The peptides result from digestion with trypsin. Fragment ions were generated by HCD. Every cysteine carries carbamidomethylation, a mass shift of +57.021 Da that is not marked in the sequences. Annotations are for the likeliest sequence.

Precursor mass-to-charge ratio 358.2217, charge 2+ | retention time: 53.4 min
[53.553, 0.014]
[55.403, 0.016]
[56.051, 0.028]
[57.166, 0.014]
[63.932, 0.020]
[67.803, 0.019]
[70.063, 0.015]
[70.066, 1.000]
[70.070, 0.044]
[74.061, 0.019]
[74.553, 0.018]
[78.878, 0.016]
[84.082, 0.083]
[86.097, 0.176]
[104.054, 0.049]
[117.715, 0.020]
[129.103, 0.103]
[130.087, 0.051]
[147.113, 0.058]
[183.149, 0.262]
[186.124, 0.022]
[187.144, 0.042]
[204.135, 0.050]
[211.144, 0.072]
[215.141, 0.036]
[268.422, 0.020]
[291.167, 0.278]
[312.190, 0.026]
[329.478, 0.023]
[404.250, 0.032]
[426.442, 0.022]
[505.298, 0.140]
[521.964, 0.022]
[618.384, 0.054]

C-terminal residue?
K = lysine.

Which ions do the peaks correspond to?
70.066,imm P
291.167,y3
183.149,a2
86.097,imm L/I
505.298,y5
129.103,y1-H2O
84.082,imm K-NH3
211.144,b2
147.113,y1
618.384,y6
130.087,y1-NH3
204.135,y2
187.144,internal-LT-CO
215.141,internal-LT
404.250,y4
312.190,b3
186.124,y2-H2O
74.061,imm T

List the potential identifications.
PLTISGK (prob. 99%)

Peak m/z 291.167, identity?
m/z 291.167, ion y3, the last 3 residues (SGK), charge 1+.

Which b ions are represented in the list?
b2 and b3.